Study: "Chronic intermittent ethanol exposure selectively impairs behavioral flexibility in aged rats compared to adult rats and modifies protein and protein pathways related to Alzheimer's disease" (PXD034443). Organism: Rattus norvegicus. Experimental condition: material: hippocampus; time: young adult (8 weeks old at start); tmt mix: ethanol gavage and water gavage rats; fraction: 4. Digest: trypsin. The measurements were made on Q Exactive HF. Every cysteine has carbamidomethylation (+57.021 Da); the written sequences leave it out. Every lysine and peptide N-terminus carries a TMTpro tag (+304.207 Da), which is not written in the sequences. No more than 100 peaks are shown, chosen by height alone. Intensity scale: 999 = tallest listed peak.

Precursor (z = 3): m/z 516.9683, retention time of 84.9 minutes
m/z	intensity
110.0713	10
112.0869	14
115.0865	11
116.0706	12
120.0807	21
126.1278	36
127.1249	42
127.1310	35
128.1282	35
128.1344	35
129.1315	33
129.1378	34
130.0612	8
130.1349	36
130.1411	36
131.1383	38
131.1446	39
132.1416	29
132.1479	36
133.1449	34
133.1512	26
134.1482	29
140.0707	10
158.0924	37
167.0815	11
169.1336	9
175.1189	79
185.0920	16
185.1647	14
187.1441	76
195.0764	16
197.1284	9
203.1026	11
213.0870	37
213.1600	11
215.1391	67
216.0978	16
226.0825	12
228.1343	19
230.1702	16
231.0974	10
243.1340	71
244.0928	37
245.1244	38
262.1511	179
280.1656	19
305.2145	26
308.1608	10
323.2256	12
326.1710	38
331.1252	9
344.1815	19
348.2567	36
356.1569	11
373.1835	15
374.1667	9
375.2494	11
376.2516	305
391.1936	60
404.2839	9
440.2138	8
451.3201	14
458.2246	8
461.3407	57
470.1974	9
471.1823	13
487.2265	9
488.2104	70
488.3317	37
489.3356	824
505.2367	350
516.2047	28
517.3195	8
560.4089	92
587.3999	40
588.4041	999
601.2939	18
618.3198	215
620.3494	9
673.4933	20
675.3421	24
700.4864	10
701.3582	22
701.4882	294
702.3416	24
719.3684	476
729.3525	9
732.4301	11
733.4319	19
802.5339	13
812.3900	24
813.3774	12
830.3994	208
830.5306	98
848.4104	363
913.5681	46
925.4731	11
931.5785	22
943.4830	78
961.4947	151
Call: ALVLETLNESR
Match confidence: very strong, 99%
Other candidates: nothing close
Formula: C61[13C]7H118N16[15N]2O22
Calculated monoisotopic mass: 1547.8844 Da
Mass error: -0.8 ppm
Intensity explained: 93%
Source protein: RUS family member 1 (Rusf1, Q499P8)
Protein positions: 279-289
Neutral mass: 1547.883 Da
Order not fixed by the main ion series: none
Annotated peaks:
| m/z | ion |
|---|---|
| 175.1189 | y1 |
| 262.1511 | y2 |
| 391.1936 | y3 |
| 505.2367 | y4 |
| 618.3198 | y5 |
| 719.3684 | y6 |
| 848.4104 | y7 |
| 961.4947 | y8 |
| 376.2516 | b1 |
| 489.3356 | b2 |
| 588.4041 | b3 |
| 701.4882 | b4 |
| 830.5306 | b5 |
| 931.5785 | b6 |
| 158.0924 | y1-NH3 |
| 245.1244 | y2-NH3 |
| 373.1835 | y3-H2O |
| 374.1667 | y3-NH3 |
| 487.2265 | y4-H2O |
| 488.2104 | y4-NH3 |
| 601.2939 | y5-NH3 |
| 701.3582 | y6-H2O |
| 702.3416 | y6-NH3 |
| 830.3994 | y7-H2O |
| 943.4830 | y8-H2O |
| 913.5681 | b6-H2O |
| 348.2567 | a1 |
| 461.3407 | a2 |
| 560.4089 | a3 |
| 673.4933 | a4 |
| 802.5339 | a5 |
| 185.1647 | LV-CO internal |
| 187.1441 | TL-CO internal |
| 197.1284 | TL-H2O internal |
| 203.1026 | ET-CO internal |
| 213.0870 | ET-H2O internal |
| 213.1600 | LV internal |
| 215.1391 | TL internal |
| 216.0978 | NE-CO internal |
| 226.0825 | NE-H2O internal |
| 228.1343 | LN internal |
| 231.0974 | ET internal |
| 243.1340 | LE internal |
| 244.0928 | NE internal |
| 326.1710 | LET-H2O internal |
| 331.1252 | NES internal |
| 344.1815 | LET internal |
| 458.2246 | ETLN internal |
| 112.0869 | imm. R-NH3 |
| 305.2145 | cleaved tag |
| 126.1278 | reporter ion |
| 127.1249 | reporter ion |
| 127.1310 | reporter ion |
| 128.1282 | reporter ion |
| 128.1344 | reporter ion |
| 129.1315 | reporter ion |
| 129.1378 | reporter ion |
| 130.1349 | reporter ion |
| 130.1411 | reporter ion |
| 131.1383 | reporter ion |
| 131.1446 | reporter ion |
| 132.1416 | reporter ion |
| 132.1479 | reporter ion |
| 133.1449 | reporter ion |
| 133.1512 | reporter ion |
| 134.1482 | reporter ion |